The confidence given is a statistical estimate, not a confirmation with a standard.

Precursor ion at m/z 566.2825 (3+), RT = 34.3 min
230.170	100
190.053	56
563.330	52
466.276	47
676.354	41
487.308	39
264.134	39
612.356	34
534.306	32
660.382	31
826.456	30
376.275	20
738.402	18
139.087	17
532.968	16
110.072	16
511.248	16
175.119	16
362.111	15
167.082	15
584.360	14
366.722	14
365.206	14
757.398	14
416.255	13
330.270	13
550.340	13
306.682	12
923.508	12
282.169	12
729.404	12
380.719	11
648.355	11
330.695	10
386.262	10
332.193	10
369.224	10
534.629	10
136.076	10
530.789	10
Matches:
  [+42.0106]-M[+15.9949]EK[+229.1629]PPS[+79.9663]PPPPPR: confident
Modifications: acetylation on the N-terminus, oxidation on M1, a TMT 6/10/11-plex tag on K3 and phosphorylation on S6
Molecular formula: C70[13C]4H119N17[15N]O23PS
Monoisotopic mass: 1695.8258 Da
Error: -0.1 ppm
Bond coverage: 7 of 11
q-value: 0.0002
Protein match: Thioredoxin reductase 3 (Txnrd3, Q99MD6)
Location: 1-12
Neutral mass: 1695.826 Da
Residues whose order the peaks leave open: E2-K3, P4-S6
Fragment annotation:
175.119 → y1
190.053 → b1
230.170 → cleaved tag
282.169 → y5++
330.695 → y6++
362.111 → PPS[+79.9663] internal
365.206 → y7-H3PO4++
369.224 → y3
466.276 → y4
487.308 → EK[+229.1629] internal
511.248 → y9++
563.330 → y5
584.360 → EK[+229.1629]P internal
612.356 → b3-CH4SO
648.355 → a3
660.382 → y6
676.354 → b3
729.404 → y7-H3PO4
826.456 → y8-H3PO4
923.508 → y9-H3PO4

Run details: Sample origin: Mus musculus. Experimental condition: material: liver; extract: phosphopeptides (IMAC enrichment). enzyme=trypsin. Instrument = Q Exactive Plus; fragmentation = HCD.